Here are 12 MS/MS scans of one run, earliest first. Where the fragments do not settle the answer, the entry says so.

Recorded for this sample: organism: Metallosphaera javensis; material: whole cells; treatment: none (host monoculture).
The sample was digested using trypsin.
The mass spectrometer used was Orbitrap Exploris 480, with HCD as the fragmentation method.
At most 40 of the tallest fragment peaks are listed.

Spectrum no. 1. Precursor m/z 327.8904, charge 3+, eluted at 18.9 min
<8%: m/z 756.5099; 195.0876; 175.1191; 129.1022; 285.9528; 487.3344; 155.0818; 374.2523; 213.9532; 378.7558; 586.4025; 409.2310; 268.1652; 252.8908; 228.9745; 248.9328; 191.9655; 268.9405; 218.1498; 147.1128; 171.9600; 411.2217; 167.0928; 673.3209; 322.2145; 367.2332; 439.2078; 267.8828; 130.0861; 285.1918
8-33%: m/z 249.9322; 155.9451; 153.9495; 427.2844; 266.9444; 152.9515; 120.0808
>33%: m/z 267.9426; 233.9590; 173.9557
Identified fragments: y1 (175.1191), y5-NH3(2+) (285.1918), prec-NH3(3+) (322.2145), y3 (374.2523), y7(2+) (378.7558), y8(2+) (427.2844), y4 (487.3344), y5 (586.4025), y7 (756.5099)
Proposed peptides:
* KPGLVIGK(me)R (confidence 40%)

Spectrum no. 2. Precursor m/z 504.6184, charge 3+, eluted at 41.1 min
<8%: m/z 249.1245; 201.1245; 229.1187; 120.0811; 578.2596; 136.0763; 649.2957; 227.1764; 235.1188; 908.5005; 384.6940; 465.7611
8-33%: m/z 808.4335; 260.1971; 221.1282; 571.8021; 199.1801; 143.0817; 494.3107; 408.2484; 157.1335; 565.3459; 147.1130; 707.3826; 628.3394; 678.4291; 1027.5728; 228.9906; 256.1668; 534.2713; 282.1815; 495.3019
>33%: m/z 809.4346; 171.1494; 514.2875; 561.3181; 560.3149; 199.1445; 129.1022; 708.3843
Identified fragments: y1-H2O (129.1022), b2 (143.0817), y1 (147.1130), b3 (256.1668), y2 (260.1971), int. LAP (282.1815), y7(2+) (408.2484), y8(2+) (465.7611), y4 (494.3107), y9(2+) (514.2875), int. PDHLA (534.2713), y5 (565.3459), y10(2+) (571.8021), y11(2+) (628.3394), y6 (678.4291), y9 (1027.5728)
Proposed peptides:
* AAIIDPDHLAPHLK isolated at M+1 (confidence 99%)
Modified residues: none
Molecular formula: C69H111N19O19
Explained intensity: 36%
Order taken from the database: P11-H12

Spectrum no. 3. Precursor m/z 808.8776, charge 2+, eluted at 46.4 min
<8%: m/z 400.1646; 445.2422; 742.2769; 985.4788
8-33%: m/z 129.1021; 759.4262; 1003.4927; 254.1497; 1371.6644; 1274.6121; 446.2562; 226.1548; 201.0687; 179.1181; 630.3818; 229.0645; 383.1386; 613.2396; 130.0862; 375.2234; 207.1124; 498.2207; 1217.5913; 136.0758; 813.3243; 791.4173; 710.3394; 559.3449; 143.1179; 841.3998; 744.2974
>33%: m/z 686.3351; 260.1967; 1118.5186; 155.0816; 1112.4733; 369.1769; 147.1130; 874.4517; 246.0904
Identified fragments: no ion series assigned
Proposed peptides: unassigned

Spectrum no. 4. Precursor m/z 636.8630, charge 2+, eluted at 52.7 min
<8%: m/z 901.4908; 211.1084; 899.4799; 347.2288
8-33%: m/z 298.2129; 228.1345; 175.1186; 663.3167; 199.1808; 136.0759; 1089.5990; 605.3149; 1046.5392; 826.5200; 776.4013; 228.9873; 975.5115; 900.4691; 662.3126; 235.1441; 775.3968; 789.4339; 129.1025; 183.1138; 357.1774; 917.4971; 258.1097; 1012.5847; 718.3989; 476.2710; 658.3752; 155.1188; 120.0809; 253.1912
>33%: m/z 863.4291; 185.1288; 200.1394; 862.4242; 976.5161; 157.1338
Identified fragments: no ion series assigned
Proposed peptides: unidentified

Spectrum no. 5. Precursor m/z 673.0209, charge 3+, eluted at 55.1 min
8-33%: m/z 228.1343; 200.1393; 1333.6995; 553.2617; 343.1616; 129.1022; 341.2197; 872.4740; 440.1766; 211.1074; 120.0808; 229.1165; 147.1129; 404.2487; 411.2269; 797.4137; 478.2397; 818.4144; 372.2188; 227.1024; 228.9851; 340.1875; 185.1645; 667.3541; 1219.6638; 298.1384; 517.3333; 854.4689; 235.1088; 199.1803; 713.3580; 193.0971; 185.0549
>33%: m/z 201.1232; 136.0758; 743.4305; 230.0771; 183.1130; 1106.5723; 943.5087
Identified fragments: y1-H2O (129.1022), imm(Y) (136.0758), y1 (147.1129), int. IN-CO (200.1393), a2 (201.1232), b2-H2O (211.1074), int. EP (227.1024), int. IN (228.1343), b2 (229.1165), int. NN(deam) (230.0771), int. YA (235.1088), int. AEP (298.1384), int. PEL (340.1875), int. LIN (341.2197), b3 (343.1616), y6(2+) (372.2188), y3 (404.2487), b4-H2O (440.1766), y4 (517.3333), b5-H2O (553.2617), y11(2+) (667.3541), y6 (743.4305), y7-H2O (854.4689), y7 (872.4740), y8 (943.5087), y9 (1106.5723), y10 (1219.6638), y11 (1333.6995)
Proposed peptides:
* EVNN(deam)LINIYAEPELKEK (confidence 75%)
* EVN(deam)NLINIYAEPELKEK (confidence 15%)

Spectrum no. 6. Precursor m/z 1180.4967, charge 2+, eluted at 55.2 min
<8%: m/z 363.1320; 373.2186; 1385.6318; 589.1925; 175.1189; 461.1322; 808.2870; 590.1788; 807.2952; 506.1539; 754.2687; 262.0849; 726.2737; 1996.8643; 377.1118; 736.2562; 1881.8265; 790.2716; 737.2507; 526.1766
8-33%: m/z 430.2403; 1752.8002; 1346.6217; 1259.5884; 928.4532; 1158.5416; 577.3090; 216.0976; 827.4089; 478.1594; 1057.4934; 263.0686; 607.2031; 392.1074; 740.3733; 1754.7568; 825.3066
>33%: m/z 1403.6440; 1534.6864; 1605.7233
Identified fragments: y1 (175.1189), b2 (216.0976), int. NM(ox) (262.0849), int. M(ox)D (263.0686), b3 (363.1320), y3 (373.2186), int. NM(ox)D (377.1118), y4 (430.2403), b4-NH3 (461.1322), b4 (478.1594), int. NM(ox)DE (506.1539), y5 (577.3090), b5-H2O (589.1925), b5-NH3 (590.1788), b5 (607.2031), a6 (726.2737), b6-H2O (736.2562), b6-NH3 (737.2507), y6 (740.3733), b6 (754.2687), b7-H2O (807.2952), b7-NH3 (808.2870), b7 (825.3066), y7 (827.4089), y8 (928.4532), y9 (1057.4934), y10 (1158.5416), y11 (1259.5884), y12 (1346.6217), y13-H2O (1385.6318), y13 (1403.6440), y14 (1534.6864), y15 (1605.7233), y16 (1752.8002), y17 (1881.8265), y18 (1996.8643)
Proposed peptides:
* TNM(ox)DEFAMGSTTETSYFGPTR isolated at M+1 (confidence 99%)
Modified residues: oxidation on M3
Molecular formula: C99H147N25O38S2
Explained intensity: 95%
Order taken from the database: T1-N2, P19-T20

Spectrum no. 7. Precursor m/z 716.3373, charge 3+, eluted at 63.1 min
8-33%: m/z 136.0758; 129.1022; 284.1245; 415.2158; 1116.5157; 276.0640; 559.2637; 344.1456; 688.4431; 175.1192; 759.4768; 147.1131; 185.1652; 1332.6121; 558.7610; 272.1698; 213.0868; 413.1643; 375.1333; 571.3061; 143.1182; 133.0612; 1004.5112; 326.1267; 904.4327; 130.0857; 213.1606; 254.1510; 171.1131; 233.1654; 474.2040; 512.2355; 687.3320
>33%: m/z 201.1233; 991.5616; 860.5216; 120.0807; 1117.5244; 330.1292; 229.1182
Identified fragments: imm(F) (120.0807), y1-H2O (129.1022), y1-NH3 (130.0857), y1 (147.1131), a2 (201.1233), b2 (229.1182), int. APD (284.1245), b3 (344.1456), int. DC(cam)V (375.1333), y3 (415.2158), int. DC(cam)VV (474.2040), y10(2+) (558.7610), y10(2+) M+1 (559.2637), y5 (571.3061), y8 (904.4327), y10 (1116.5157), y10 M+1 (1117.5244)
Proposed peptides:
* DIDC(cam)VVIGSAPDAFDGVHMK isolated at M+1 (confidence 90%)
Modified residues: carbamidomethylation on C4
Molecular formula: C92H144N24O31S2
Explained intensity: 51%
Order taken from the database: D1-I2, C4-A10, P11-D12, A13-D15, G16-V17, H18-M19

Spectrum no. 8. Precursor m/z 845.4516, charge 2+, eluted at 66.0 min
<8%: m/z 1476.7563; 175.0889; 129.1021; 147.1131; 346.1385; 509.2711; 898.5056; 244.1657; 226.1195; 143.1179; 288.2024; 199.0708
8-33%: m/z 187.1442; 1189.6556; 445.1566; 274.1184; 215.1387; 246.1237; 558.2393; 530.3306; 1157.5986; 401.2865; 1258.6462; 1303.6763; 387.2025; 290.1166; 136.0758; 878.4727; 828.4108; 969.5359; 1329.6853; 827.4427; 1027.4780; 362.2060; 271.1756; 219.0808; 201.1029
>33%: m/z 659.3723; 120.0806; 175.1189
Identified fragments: imm(F) (120.0806), y1-H2O (129.1021), y1 (147.1131), a1 (175.0889), a2 (246.1237), b2 (274.1184), y4 (362.2060), b3 (387.2025), y5 (509.2711), y9 (878.4727), y12 (1189.6556)
Proposed peptides:
* W(ox)AINPTLGNVVFGSAK (confidence 40%)

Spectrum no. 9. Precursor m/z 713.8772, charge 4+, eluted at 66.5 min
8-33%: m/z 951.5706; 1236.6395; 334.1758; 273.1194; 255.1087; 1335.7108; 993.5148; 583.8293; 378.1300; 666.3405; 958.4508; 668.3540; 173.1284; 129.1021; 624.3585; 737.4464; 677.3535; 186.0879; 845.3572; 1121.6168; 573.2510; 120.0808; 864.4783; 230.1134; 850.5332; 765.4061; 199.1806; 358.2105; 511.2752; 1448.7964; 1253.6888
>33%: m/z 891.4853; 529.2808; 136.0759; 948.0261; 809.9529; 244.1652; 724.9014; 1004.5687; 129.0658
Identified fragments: b2 (129.0658), y1-H2O (129.1021), imm(Y) (136.0759), b3 (186.0879), int. TQ (230.1134), y2 (244.1652), b4-H2O (255.1087), b4 (273.1194), int. IYG (334.1758), y5 (529.2808), y6 (666.3405), y12(2+) (668.3540), y13(2+) (724.9014), y7 (765.4061), y15(2+) (809.9529), b9 (845.3572), y8 (864.4783), y16(2+) (891.4853), y17(2+) (948.0261), b10 (958.4508), y9 (993.5148), y18(2+) (1004.5687), y10 (1121.6168), y11 (1236.6395), y12 (1335.7108), y13 (1448.7964)
Proposed peptides:
* AGGSIN(deam)DTQLIYGIIVDKEVVHPGMPK (confidence 75%)
* AGGSINDTQ(deam)LIYGIIVDKEVVHPGMPK (confidence 25%)
Too few site-determining ions to place the modification firmly.

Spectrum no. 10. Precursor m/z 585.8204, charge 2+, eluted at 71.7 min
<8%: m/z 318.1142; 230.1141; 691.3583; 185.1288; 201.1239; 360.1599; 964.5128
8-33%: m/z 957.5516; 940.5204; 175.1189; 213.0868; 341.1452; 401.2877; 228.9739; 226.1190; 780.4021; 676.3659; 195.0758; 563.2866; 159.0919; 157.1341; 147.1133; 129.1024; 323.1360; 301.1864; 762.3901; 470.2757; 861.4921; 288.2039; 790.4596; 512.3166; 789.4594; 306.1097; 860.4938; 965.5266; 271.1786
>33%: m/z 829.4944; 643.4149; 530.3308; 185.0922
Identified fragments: imm(W) (159.0919), y1 (175.1189), a2 (185.0922), b2-H2O (195.0758), b2 (213.0868), int. PQ (226.1190), y2-NH3 (271.1786), y2 (288.2039), b3-H2O (323.1360), b3 (341.1452), y3 (401.2877), y7-H2O(2+) (470.2757), y4-H2O (512.3166), y4 (530.3308), y5 (643.4149), y6 (829.4944), y7-NH3 (940.5204), y7 (957.5516)
Proposed peptides:
* DPQWIELIR isolated at M+1 (confidence 99%)
Modified residues: none
Molecular formula: C54H84N14O15
Explained intensity: 69%
Order taken from the database: D1-P2

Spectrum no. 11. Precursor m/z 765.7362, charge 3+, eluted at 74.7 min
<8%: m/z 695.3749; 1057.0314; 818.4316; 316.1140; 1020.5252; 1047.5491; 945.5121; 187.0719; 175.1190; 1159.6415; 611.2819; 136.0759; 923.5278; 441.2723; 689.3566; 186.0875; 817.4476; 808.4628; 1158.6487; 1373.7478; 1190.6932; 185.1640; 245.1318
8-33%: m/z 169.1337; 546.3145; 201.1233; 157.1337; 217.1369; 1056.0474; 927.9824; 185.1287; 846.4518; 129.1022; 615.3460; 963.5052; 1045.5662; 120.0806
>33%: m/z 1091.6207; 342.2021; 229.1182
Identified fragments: imm(F) (120.0806), imm(Y) (136.0759), a2 (157.1337), y1 (175.1190), b2 (185.1287), y10(2+) (615.3460), y14(2+) (846.4518), y15(2+) (927.9824), y16(2+) (963.5052), y17(2+) (1020.5252), y18(2+) (1056.0474)
Proposed peptides:
* AIANAYSIFDVS(fo)ELELDKLR (confidence 35%)

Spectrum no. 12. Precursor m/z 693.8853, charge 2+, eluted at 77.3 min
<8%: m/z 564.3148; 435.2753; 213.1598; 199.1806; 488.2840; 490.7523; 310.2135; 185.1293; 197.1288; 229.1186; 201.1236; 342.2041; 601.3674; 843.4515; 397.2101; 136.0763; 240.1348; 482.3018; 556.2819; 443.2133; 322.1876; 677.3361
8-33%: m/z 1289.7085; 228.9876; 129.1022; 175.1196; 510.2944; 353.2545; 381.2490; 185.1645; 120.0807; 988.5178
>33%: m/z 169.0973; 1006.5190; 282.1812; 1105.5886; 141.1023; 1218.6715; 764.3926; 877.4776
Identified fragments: imm(F) (120.0807), a2 (141.1023), b2 (169.0973), y1 (175.1196), int. AL (185.1293), int. LV-CO (185.1645), int. VE-CO (201.1236), int. LV (213.1598), int. VE (229.1186), b3 (282.1812), y2 (322.1876), int. LVE (342.2041), a4 (353.2545), b4 (381.2490), y3 (435.2753), int. EIAE (443.2133), b5 (510.2944), y4 (564.3148), y6 (764.3926), y7 (877.4776), y8-H2O (988.5178), y8 (1006.5190), y9 (1105.5886), y10 (1218.6715), y11 (1289.7085)
Proposed peptides:
* PALVEIAEELFR (confidence 99%)
Modified residues: none
Molecular formula: C64H103N15O19
Explained intensity: 87%
Order taken from the database: A7-E8